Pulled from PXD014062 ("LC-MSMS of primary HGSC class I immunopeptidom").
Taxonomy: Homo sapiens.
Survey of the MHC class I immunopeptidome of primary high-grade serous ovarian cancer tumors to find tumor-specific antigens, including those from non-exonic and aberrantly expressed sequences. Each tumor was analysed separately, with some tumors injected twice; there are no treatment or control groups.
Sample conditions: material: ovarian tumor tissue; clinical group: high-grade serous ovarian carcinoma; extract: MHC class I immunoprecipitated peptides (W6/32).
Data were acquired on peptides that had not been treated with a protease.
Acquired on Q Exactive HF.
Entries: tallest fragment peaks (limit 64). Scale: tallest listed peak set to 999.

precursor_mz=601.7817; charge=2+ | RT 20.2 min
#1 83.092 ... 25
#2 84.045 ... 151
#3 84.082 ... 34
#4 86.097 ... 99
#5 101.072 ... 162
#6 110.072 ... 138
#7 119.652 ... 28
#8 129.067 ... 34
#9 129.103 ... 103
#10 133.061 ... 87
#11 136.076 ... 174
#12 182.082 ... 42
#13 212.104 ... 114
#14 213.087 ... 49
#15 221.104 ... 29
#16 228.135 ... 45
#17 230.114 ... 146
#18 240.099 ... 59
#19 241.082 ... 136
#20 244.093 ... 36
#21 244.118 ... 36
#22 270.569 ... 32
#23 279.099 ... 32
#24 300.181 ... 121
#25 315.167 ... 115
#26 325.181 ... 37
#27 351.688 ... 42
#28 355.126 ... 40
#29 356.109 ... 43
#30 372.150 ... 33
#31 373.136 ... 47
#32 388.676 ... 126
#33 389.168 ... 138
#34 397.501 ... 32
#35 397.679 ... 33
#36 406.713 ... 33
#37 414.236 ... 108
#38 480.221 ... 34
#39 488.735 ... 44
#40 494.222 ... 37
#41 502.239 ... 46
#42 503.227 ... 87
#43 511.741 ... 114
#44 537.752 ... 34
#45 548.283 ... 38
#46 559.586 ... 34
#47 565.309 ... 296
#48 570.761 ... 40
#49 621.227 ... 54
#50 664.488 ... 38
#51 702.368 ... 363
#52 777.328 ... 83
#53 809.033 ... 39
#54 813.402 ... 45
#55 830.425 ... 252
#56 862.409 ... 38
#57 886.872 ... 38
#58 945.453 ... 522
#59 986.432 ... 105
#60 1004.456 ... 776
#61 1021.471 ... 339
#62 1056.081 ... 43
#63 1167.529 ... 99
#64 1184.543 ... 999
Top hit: QEDQHRINY (near certain, 99%)
Monoisotopic mass: 1201.5476 Da | Share of listed intensity explained: 62% | Bond coverage: 7 of 8 | Protein match: Neuroguidin (NGDN, Q8NEJ9) | Protein's organism: Homo sapiens | Precursor neutral mass: 1201.549 Da | Order not fixed by the main ion series: I7-N8
Assigned peaks:
immonium E-H2O 84.05
immonium L/I 86.10
a1+ 101.07
immonium H 110.07
immonium Y 136.08
y1+ 182.08
internal IN 228.14
a2+ 230.11
b2-H2O+ 240.10
b2-NH3+ 241.08
internal DQ 244.09
y2-NH3+ 279.10
y5++ 351.69
b3-H2O+ 355.13
b3-NH3+ 356.11
b3+ 373.14
b6-H2O++ 388.68
b6-NH3++ 389.17
b6++ 397.68
b8-H2O++ 502.24
y8++ 537.75
y4-NH3+ 548.28
y4+ 565.31
b5-NH3+ 621.23
y5+ 702.37
b6-NH3+ 777.33
y6-NH3+ 813.40
y6+ 830.43
y7+ 945.45
b8-NH3+ 1004.46
b8+ 1021.47